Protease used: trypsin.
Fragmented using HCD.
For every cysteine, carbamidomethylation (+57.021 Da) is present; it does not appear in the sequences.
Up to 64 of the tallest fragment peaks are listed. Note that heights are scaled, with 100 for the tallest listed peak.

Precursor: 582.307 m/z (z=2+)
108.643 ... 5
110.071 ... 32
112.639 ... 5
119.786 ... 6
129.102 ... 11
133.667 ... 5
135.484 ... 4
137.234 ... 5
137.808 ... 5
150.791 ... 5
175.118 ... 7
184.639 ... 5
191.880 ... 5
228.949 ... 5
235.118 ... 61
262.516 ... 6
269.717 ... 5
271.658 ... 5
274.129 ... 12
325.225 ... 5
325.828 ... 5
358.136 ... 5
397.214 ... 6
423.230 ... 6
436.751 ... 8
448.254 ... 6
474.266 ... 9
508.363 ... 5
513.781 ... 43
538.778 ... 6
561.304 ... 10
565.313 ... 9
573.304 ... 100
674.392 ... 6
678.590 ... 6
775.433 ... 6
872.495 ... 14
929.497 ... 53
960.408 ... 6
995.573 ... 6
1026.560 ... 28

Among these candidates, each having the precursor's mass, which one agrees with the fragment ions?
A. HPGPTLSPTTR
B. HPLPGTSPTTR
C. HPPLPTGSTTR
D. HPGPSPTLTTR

Answer: A
b and y ions matched to peaks: 11 for A, 7 for B, 6 for C and 8 for D.

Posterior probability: 0.90
What each peak is: 110.07 is immonium H; 175.12 is y1; 235.12 is b2; 274.13 is b3-H2O; 436.75 is y8^2+; 474.27 is y4; 513.78 is y10^2+; 561.30 is y5; 573.30 is p-H2O^2+; 674.39 is y6; 775.43 is y7; 872.50 is y8; 929.50 is y9; 1026.56 is y10